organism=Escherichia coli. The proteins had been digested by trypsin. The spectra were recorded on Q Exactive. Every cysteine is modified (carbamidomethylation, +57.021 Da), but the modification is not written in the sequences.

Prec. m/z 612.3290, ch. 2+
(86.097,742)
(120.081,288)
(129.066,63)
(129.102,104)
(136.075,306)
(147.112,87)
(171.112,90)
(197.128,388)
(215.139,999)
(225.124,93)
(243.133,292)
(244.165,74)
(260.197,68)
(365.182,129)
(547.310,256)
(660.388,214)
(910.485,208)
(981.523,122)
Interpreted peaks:
* 147.112 = y1
* 260.197 = y2
* 547.310 = y5
* 660.388 = y6
* 910.485 = y8
* 981.523 = y9
* 243.133 = b2
* 129.102 = y1-H2O
* 225.124 = b2-H2O
* 215.139 = a2
* 86.097 = imm. L/I
* 136.075 = imm. Y
Shortlist:
* EIASYLASELK | secure, 99%
Chemical formula: C55H90N12O19 | Calculated mass: 1222.6445 Da | Mass error: -0.9 ppm | Matched intensity: 77% | Taxon: Escherichia coli | Measured neutral mass: 1222.643 Da